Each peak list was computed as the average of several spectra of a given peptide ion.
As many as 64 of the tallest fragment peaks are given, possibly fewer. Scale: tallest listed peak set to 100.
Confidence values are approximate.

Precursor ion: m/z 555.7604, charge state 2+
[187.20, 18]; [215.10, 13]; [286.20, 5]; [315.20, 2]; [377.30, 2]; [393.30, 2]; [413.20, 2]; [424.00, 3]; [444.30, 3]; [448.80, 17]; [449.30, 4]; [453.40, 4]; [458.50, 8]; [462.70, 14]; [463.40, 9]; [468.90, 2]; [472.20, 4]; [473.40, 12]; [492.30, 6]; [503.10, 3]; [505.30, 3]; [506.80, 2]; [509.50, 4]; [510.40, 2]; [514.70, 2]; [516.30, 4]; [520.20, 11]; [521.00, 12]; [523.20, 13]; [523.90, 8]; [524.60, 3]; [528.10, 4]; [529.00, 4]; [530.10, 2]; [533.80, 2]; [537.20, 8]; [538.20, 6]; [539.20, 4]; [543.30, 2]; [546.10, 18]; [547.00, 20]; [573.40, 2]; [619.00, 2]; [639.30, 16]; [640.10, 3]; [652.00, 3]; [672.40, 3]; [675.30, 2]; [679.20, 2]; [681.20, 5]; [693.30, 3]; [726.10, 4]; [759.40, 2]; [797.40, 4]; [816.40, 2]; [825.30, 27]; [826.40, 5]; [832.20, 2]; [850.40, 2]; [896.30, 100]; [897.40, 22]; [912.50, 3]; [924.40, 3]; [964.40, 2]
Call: TLAWM[Oxidation]DTEK [0.99]
Formula: C48H75N11O17S | Intensity explained: 53% | Bonds covered: 6 of 8 | Protein match: Sterol-4-alpha-carboxylate 3-dehydrogenase erg26, decarboxylating (erg26, O43050) | Location: 330-338 | Taxon: Schizosaccharomyces pombe
Annotation:
m/z 187.20: a(2)
m/z 215.10: b(2)
m/z 286.20: b(3)
m/z 377.30: y(3)
m/z 413.20: y(6)++
m/z 444.30: a(4)
m/z 448.80: y(7)++
m/z 472.20: b(4)
m/z 492.30: y(4)
m/z 547.00: parent-H2O++
m/z 639.30: y(5)
m/z 825.30: y(6)
m/z 826.40: y(6) iso1
m/z 896.30: y(7)
m/z 897.40: y(7) iso1
m/z 964.40: b(8)

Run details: The origin of the sample is Schizosaccharomyces pombe. Fragmented by CID. Fragment m/z values are accurate only to about 0.5.